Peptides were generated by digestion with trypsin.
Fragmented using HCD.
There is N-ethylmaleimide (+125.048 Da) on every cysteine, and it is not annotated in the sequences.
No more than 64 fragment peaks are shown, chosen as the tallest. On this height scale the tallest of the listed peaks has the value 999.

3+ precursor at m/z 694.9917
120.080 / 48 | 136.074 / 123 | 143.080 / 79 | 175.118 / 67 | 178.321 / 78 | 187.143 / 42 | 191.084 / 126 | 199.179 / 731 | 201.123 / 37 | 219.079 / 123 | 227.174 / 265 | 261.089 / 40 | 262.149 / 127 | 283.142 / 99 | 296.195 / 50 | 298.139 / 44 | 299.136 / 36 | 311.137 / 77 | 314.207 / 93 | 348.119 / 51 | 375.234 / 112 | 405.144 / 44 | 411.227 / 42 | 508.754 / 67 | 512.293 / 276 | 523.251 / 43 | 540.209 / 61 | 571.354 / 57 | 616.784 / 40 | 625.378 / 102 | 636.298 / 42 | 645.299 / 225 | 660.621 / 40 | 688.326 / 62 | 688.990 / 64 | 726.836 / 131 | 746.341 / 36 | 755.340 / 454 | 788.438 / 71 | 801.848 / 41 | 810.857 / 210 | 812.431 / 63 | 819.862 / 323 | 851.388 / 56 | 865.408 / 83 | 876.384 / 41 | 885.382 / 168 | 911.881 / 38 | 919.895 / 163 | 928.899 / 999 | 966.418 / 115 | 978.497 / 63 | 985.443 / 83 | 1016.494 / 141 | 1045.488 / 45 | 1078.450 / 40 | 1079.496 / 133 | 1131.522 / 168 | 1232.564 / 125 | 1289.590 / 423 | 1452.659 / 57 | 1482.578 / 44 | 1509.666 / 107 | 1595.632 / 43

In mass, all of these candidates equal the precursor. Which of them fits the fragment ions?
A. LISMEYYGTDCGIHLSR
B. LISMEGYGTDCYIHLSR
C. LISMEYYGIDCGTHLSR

B, i.e. LISMEGYGTDCYIHLSR. Ion types: b and y; matched: 13 for A, 24 for B and 12 for C.

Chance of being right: 0.99
Peak assignments:
- 928.899: y(15)++
- 199.179: a(2)
- 755.340: y(12)++
- 1289.590: y(10)
- 819.862: y(13)++
- 512.293: y(4)
- 227.174: b(2)
- 645.299: y(10)++
- 810.857: y(13)-H2O++
- 885.382: y(14)++
- 1131.522: y(8)
- 919.895: y(15)-H2O++
- 1016.494: y(7)
- 726.836: y(11)++
- 262.149: y(2)
- 191.084: int(SM-CO)
- 1232.564: y(9)
- 136.074: Imm-Y
- 219.079: int(SM)
- 375.234: y(3)
- 1509.666: y(12)
- 625.378: y(5)
- 314.207: b(3)
- 985.443: y(16)++
- 788.438: y(6)
- 508.754: y(7)++
- 175.118: y(1)
- 688.990: precursor-H2O+++
- 1452.659: y(11)
- 851.388: b(8)
- 348.119: int(SME)
- 296.195: b(3)-H2O
- 405.144: int(SMEG)
- 636.298: y(10)-H2O++
- 876.384: y(14)-H2O++
- 261.089: int(ME)
- 616.784: y(9)++
- 201.123: int(IS)
- 746.341: y(12)-H2O++